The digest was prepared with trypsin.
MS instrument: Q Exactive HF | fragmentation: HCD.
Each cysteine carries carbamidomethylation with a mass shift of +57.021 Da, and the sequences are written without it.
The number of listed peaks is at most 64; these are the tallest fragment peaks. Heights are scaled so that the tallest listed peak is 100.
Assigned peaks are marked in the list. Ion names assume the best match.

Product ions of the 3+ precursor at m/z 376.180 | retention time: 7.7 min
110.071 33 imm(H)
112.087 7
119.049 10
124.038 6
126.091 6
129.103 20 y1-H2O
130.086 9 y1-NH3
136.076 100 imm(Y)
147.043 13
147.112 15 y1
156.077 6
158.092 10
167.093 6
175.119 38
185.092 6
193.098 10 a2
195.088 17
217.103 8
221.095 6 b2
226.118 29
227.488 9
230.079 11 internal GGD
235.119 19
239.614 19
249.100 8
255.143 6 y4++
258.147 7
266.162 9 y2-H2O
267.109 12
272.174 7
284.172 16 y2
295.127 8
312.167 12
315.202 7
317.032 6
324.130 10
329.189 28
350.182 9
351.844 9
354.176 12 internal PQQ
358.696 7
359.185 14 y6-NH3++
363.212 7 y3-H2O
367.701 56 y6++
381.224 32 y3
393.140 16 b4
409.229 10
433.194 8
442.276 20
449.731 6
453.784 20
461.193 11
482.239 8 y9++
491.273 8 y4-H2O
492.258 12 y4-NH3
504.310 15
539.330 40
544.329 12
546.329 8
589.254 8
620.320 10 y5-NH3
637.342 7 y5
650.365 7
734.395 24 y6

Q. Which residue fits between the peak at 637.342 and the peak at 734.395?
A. The observed gap, 97.053, agrees with the residue mass of proline (P), 97.053.

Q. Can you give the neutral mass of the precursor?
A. Multiplying (m/z − 1.00728) by 3 gives a neutral mass of 1125.518 Da.

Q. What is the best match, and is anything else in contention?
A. YGGDPQQPHK
How sure: 99%